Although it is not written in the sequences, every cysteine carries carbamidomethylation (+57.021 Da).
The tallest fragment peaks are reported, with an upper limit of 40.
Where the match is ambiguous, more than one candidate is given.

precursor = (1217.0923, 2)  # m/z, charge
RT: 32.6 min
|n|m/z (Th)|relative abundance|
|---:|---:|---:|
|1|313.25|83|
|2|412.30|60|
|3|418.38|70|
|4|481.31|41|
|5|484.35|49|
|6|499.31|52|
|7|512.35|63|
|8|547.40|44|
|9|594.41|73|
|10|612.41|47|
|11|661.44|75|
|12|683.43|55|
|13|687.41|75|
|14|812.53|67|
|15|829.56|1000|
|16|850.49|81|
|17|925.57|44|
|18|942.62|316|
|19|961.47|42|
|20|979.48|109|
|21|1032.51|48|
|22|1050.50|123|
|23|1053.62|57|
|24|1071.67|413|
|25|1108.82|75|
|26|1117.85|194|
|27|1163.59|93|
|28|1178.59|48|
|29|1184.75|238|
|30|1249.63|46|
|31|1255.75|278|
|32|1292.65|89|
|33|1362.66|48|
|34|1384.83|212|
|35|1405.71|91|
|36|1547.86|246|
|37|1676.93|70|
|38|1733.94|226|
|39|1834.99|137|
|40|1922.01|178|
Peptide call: GAAPSGASTGEYEAIELPANESIAK
Conf.: 0.99
Not ruled out: none found
PTMs: none
Elemental formula: C104H165N27O40
Explained intensity: 81%
Bonds covered: 15 of 24
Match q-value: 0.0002
Measured neutral mass: 2432.170 Da
Stretches of unproven order: G1-A3, P4-A7, P18-A19, S22-K25
Labelled peaks:
mz,ion
418.38,y4
547.40,y5
661.44,y6
829.56,y8
942.62,y9
1071.67,y10
1184.75,y11
1255.75,y12
1384.83,y13
1547.86,y14
1676.93,y15
1733.94,y16
1834.99,y17
1922.01,y18
961.47,y18 2+
1117.85,y22 2+
512.35,b7
1178.59,b13
1249.63,b14
1362.66,b15
313.25,y3-H2O
812.53,y8-NH3
925.57,y9-NH3
1053.62,y10-H2O
683.43,b9-NH3
1032.51,b12-NH3
484.35,a7

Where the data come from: Sample conditions: run type: fraction series; organism: Candidatus Nanohaloarchaeum antarcticus with Halorubrum lacusprofundi (enrichment co-culture); material: cells (whole cell protein extract); extract: SDS-PAGE gel slice, in-gel trypsin digest; fraction: gel slice 52-95 kDa. Proteins were cut into peptides with trypsin. Note that the instrument was Orbitrap Fusion Lumos. The fragment scans are low resolution (about ±0.5 m/z).